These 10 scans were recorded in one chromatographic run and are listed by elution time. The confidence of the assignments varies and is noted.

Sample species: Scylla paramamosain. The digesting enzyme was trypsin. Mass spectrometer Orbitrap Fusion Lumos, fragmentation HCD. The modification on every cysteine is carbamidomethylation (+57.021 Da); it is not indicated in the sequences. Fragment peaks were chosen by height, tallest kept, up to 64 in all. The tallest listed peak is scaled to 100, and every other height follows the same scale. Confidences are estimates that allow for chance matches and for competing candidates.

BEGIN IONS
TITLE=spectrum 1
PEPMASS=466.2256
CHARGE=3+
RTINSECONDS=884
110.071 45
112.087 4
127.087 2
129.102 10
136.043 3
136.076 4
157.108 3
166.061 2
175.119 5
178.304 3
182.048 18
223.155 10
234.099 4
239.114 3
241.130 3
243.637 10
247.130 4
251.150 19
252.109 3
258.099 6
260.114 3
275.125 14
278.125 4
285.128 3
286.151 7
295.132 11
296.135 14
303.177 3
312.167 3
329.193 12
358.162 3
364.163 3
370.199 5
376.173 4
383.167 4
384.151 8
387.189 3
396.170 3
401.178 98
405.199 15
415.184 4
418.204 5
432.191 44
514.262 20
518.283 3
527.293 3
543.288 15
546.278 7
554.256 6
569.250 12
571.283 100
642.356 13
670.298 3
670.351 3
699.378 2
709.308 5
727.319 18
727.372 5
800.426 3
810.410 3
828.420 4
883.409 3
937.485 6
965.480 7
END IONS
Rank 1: no peptide assigned

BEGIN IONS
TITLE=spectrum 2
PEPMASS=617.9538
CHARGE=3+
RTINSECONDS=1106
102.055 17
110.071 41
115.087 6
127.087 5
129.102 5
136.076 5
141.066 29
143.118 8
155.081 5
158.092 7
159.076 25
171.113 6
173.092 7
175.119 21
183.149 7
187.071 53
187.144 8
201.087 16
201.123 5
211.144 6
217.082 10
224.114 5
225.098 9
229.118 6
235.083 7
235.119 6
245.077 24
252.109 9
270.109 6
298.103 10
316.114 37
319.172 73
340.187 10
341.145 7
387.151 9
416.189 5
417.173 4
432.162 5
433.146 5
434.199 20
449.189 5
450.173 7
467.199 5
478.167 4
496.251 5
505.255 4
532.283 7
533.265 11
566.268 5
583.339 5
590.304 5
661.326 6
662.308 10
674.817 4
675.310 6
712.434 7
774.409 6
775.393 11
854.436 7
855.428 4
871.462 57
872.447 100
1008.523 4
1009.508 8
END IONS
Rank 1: no peptide assigned

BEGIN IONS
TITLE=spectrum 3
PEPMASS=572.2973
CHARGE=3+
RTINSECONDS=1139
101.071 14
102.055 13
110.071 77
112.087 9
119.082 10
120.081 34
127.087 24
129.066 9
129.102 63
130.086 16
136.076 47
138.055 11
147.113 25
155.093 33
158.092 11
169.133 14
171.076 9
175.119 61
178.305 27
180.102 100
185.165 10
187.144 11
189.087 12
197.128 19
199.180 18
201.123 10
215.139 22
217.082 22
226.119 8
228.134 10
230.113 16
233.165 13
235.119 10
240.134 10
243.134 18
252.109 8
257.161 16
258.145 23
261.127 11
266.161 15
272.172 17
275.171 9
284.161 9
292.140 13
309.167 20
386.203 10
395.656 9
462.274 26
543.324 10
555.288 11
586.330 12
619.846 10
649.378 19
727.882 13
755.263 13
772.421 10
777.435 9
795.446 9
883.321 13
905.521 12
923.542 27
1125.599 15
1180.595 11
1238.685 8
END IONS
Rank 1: LM[Oxidation]SELSDHRLLEQK (confidence 90%)
Chemical formula: C72H123N21O25S | Intensity explained: 34% | Order taken from the database: L1-M2, S3-E4, S6-D7, H8-E12
Explained peaks:
  101.071 immonium Q
  102.055 immonium E
  110.071 immonium H
  112.087 immonium R-NH3
  129.102 y1-H2O
  130.086 y1-NH3
  147.113 y1
  197.128 b2-CH4SO
  257.161 y2-H2O
  258.145 y2-NH3
  261.127 b2
  275.171 y2
  284.161 b3-CH4SO
  386.203 y3-H2O
  462.274 y7++
  619.846 y10++
  727.882 y12++
  923.542 y7
  1125.599 y9
  1238.685 y10

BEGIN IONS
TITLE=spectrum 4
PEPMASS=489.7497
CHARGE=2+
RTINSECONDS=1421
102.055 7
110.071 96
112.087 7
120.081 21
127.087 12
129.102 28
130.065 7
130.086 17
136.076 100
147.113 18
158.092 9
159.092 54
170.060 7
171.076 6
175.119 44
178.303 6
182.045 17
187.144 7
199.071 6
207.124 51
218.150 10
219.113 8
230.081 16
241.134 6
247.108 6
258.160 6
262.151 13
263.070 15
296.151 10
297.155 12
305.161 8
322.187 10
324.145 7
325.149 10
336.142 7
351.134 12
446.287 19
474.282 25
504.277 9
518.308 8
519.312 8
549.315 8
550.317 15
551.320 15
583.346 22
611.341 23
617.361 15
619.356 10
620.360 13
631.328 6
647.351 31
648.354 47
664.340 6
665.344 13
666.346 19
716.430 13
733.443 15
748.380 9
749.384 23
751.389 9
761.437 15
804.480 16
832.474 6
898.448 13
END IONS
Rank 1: DM[Oxidation]VLTDIR (confidence 75%)
Explained peaks:
  112.087 immonium R-NH3
  158.092 y1-NH3
  175.119 y1
  199.071 b2-CH4SO
  263.070 b2
  504.277 y4
  617.361 y5
  716.430 y6

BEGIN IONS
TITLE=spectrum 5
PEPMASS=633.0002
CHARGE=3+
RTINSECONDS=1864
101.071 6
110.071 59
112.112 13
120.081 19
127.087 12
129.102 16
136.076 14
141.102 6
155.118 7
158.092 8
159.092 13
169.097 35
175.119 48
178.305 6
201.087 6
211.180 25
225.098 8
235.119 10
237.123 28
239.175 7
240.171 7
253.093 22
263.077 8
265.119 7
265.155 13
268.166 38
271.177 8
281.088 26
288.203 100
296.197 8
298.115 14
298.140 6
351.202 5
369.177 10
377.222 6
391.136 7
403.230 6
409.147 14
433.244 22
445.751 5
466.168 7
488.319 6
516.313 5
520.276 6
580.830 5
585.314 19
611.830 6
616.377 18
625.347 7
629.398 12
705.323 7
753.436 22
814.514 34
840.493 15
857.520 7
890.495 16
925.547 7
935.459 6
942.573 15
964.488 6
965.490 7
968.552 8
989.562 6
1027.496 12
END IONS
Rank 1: unassigned

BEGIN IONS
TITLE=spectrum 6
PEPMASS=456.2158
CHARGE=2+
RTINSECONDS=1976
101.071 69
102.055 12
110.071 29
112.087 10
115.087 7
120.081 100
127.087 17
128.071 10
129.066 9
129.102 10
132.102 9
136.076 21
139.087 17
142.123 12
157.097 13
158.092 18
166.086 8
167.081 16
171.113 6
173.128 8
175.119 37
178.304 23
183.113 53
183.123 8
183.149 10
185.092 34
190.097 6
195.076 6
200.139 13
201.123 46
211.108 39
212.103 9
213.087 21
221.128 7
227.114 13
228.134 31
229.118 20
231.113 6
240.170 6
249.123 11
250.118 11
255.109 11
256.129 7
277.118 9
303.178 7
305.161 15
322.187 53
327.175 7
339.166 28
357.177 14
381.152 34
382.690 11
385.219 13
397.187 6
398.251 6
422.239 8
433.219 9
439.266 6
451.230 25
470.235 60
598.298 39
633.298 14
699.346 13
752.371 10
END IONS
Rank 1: unidentified

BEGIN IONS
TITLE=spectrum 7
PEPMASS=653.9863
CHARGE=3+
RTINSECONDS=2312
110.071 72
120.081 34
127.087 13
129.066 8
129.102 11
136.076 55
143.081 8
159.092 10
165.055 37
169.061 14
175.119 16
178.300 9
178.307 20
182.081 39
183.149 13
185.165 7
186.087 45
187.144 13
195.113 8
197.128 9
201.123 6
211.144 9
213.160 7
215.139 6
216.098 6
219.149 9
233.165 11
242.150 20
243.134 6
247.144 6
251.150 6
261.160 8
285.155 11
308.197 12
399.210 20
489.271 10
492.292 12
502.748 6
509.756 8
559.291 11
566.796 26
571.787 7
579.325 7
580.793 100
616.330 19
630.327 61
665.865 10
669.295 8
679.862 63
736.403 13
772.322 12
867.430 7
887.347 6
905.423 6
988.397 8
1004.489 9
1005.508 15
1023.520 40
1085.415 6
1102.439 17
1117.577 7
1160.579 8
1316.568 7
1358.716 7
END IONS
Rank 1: GQVLFVTINTDEEDHSR (confidence 99%)
Chemical formula: C83H130N24O31 | Intensity explained: 24% | Order taken from the database: G1-Q2, L4-V6, T7-I8, E12-D14, H15-S16
Explained peaks:
  110.071 immonium H
  120.081 immonium F
  169.061 b2-NH3
  175.119 y1
  186.087 b2
  285.155 b3
  399.210 y3
  772.322 y6
  887.347 y7
  988.397 y8
  1085.415 y9-NH3
  1102.439 y9
  1316.568 y11

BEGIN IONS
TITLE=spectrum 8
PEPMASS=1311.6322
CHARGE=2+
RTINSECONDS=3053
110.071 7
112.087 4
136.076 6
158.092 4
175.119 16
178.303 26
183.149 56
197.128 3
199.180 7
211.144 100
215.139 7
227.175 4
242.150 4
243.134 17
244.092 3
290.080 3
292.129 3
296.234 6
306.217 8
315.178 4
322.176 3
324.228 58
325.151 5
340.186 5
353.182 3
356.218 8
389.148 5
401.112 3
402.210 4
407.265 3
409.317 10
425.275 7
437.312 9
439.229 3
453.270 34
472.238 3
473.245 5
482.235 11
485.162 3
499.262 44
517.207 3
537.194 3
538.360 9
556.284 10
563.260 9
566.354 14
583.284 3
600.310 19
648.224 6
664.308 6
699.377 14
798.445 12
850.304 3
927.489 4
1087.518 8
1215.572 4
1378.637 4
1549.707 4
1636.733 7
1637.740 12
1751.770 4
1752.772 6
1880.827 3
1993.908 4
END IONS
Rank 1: LPLIEIQDSGNYQCEVVTPSGM[Oxidation]R (confidence 70%)
Explained peaks:
  112.087 immonium R-NH3
  136.076 immonium Y
  158.092 y1-NH3
  175.119 y1
  183.149 a2
  199.180 int LI-CO
  211.144 b2
  215.139 int IE-CO
  227.175 int LI
  242.150 int IQ
  243.134 int IE
  244.092 int QD
  290.080 int CE
  292.129 int YQ
  296.234 a3
  306.217 b3-H2O
  315.178 y3-CH4SO
  324.228 b3
  356.218 int LIE
  389.148 int CEV
  402.210 y4-CH4SO
  409.317 a4
  437.312 b4
  453.270 int PLIE
  499.262 y5-CH4SO
  517.207 int QCEV
  538.360 a5
  563.260 y5
  566.354 b5
  600.310 y6-CH4SO
  664.308 y6
  699.377 y7-CH4SO
  798.445 y8-CH4SO
  927.489 y9-CH4SO
  1087.518 y10-CH4SO
  1215.572 y11-CH4SO
  1378.637 y12-CH4SO
  1549.707 y14-CH4SO
  1636.733 y15-CH4SO
  1637.740 y15-CH4SO M+1
  1751.770 y16-CH4SO
  1752.772 y16-CH4SO M+1

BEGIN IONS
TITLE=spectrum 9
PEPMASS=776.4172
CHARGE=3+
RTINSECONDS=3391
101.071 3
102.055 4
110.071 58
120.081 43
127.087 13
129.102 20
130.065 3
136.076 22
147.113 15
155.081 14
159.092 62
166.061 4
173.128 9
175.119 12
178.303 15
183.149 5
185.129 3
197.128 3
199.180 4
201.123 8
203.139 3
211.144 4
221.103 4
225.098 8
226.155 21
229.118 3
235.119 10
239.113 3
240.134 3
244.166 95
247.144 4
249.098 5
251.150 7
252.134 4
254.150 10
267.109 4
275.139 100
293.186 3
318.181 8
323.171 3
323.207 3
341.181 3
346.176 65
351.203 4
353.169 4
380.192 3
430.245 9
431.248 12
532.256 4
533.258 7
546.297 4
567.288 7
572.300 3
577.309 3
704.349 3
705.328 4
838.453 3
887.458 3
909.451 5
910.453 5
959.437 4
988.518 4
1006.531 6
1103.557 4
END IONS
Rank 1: unknown

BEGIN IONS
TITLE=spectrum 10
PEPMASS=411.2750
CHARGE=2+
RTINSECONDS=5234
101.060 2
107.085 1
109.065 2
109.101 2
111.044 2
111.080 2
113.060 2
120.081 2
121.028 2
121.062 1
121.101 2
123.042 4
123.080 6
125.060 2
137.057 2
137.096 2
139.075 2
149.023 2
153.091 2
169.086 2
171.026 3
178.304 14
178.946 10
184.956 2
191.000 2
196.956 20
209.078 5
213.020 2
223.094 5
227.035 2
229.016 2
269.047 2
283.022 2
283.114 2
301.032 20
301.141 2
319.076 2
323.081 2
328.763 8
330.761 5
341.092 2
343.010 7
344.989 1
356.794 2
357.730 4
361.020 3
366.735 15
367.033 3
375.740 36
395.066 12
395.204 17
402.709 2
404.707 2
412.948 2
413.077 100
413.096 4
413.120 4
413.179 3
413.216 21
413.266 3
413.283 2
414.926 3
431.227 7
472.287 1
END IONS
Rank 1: unknown